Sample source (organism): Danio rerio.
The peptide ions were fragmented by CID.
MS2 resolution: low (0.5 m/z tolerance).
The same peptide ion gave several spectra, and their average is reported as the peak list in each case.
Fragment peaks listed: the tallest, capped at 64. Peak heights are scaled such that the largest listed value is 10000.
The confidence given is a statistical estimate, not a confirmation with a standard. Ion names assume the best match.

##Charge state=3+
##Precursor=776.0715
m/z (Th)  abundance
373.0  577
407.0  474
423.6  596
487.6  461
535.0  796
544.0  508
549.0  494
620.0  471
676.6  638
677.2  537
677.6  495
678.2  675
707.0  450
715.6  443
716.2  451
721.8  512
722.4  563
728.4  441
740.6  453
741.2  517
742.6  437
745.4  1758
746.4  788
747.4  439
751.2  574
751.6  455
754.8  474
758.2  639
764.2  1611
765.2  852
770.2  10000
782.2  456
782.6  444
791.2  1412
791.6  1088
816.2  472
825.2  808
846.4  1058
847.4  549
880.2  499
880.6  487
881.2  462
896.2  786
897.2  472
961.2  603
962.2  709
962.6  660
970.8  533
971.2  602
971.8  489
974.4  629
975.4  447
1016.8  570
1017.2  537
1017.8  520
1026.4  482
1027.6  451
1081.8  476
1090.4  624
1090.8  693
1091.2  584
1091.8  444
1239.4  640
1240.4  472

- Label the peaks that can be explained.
  407.0: y3
745.4: y6
846.4: y7
974.4: y8
549.0: b5
678.2: b6
825.2: b7
1239.4: b11
791.2: b14 2+
770.2: precursor-H2O 3+
746.4: y6 isotope
847.4: y7 isotope
975.4: y8 isotope
1240.4: b11 isotope

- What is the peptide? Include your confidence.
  {"GSLQYEFATEILQTPIQLM(ox)K": "99%"}